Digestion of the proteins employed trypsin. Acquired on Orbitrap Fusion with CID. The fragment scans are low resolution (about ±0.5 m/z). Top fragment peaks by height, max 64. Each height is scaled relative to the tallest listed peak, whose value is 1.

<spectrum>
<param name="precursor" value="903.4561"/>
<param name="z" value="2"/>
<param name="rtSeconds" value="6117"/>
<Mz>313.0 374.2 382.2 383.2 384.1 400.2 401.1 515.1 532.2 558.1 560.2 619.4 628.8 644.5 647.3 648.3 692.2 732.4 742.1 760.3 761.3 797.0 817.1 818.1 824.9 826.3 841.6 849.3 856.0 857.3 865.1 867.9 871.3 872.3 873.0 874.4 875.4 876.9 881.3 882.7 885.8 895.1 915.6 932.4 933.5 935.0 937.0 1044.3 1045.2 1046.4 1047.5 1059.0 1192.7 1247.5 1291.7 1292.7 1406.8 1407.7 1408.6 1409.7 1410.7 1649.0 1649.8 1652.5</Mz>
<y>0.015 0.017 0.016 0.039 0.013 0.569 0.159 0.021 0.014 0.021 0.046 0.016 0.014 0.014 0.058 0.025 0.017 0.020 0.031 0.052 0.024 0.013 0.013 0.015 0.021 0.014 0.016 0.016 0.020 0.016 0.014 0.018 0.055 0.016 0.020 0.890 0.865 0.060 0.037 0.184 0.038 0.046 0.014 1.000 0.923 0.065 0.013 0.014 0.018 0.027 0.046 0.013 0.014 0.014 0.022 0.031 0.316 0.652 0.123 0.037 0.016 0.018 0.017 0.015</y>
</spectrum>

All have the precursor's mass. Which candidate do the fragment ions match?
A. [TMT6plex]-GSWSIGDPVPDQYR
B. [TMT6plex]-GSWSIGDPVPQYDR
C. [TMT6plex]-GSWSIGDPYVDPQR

C, peptide [TMT6plex]-GSWSIGDPYVDPQR. b and y ions with a match: 8 for A, 8 for B and 13 for C.

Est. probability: 0.99
Annotated peaks: 383.2 is y3-NH3, 384.1 is y3-NH3 isotope, 400.2 is y3, 401.1 is y3 isotope, 515.1 is y4, 560.2 is b3, 647.3 is b4, 648.3 is b4 isotope, 874.4 is y7, 932.4 is b7, 1046.4 is y9, 1291.7 is b10, 1406.8 is b11